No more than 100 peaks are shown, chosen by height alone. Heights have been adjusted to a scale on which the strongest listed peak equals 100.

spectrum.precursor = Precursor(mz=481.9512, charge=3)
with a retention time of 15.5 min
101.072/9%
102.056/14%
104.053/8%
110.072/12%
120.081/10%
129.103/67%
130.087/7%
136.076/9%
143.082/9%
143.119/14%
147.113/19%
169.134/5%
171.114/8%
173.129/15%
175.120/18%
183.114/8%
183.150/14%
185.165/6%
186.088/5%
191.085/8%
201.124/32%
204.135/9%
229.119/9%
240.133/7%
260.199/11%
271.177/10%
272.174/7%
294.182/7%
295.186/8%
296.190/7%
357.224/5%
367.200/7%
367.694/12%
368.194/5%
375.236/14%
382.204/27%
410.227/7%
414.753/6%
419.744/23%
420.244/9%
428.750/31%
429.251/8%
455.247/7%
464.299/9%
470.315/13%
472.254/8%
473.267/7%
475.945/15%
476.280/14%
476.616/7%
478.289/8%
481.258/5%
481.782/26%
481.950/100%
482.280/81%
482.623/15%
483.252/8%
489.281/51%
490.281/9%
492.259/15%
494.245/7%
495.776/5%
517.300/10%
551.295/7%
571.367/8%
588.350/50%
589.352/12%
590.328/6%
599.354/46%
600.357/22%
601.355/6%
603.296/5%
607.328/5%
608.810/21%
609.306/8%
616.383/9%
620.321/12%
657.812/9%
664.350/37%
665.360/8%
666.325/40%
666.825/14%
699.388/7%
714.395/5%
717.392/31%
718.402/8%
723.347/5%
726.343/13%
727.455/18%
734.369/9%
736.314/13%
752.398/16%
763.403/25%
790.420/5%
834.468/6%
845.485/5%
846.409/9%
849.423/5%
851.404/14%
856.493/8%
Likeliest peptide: VRTLEKEVNSLR (99%)
Precursor error: +7.8 ppm | Bonds covered: 8 of 11 | Taxon: Nitratidesulfovibrio vulgaris
Interpreted peaks: 481.950 precursor+++, 482.280 precursor+++ iso1, 489.281 y4, 588.350 y5, 599.354 b5, 717.392 y6, 428.750 b7++, 419.744 b7-H2O++, 600.357 b5 iso1, 727.455 b6, 175.120 y1, 475.945 precursor-H2O+++, 375.236 y3, 476.280 precursor-H2O+++ iso1, 102.056 immonium E, 470.315 b4, 589.352 y5 iso1, 271.177 y2-NH3, 120.081 b2-NH3++, 490.281 y4 iso1, 420.244 b7-H2O++ iso1, 429.251 b7++ iso1, 718.402 y6 iso1, 478.289 b8++, 856.493 b7, 472.254 y4-NH3, 699.388 y6-H2O, 476.616 precursor-H2O+++ iso2, 601.355 b5 iso2, 357.224 b3, 845.485 y7

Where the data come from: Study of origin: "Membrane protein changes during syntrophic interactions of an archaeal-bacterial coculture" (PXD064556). Species in the dataset: Nitratidesulfovibrio vulgaris str. Hildenborough and Methanococcus maripaludis S2. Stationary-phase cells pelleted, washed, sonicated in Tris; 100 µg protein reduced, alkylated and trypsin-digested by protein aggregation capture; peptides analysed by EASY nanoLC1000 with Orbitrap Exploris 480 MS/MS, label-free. Conditions of this sample: material: whole cells; medium: CCMA medium, anaerobic, 37 °C; time: stationary phase. Digestion enzyme: trypsin. Fragmentation was carried out by HCD, with Orbitrap Exploris 480 as the instrument.